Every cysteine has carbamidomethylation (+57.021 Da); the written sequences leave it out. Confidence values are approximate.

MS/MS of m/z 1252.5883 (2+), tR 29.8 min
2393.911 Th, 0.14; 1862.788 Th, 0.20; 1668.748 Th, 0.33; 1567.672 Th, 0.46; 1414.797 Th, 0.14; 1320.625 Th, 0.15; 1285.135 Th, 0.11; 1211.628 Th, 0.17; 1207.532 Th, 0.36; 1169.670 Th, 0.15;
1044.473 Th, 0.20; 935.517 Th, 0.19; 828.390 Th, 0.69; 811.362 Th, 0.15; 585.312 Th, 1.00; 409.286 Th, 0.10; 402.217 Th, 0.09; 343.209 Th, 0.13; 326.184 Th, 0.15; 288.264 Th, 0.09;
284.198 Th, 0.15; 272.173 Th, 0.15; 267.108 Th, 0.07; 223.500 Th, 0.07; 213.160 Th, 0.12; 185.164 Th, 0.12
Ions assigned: {"343.21": "y3 +PAR", "585.31": "y5 +NQ", "828.39": "y7 +QD", "1044.47": "y9 +TD", "1207.53": "y10 +Y", "1320.63": "y11 +L", "1567.67": "y13 +SC", "1668.75": "y14 +T", "1862.79": "y16 +GH", "213.16": "b2 +LV", "284.20": "b3 +A", "326.18": "y3-NH3", "811.36": "y7-NH3", "185.16": "a2"}
Proposed peptide: LVAMGGIGHTSCLYTDQDNQPAR, probability 99%
Modifications: only the fixed ones
Calculated monoisotopic mass: 2503.1584 Da
Explained intensity: 74%
Bond coverage: 11 of 22
Observed mass: 2503.162 Da

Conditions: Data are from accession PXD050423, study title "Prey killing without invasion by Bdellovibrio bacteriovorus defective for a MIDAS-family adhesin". Sample details: organism: Escherichia coli prey with Bdellovibrio bacteriovorus predator; strain: B. bacteriovorus HD100 Δbd0875 on E. coli S17-1; material: empty bdelloplasts enriched by Percoll gradient; genotype: predator deletion of bd0875 (MIDAS adhesin). Proteolysis: trypsin. MS2 spectra: HCD, acquired on Q Exactive.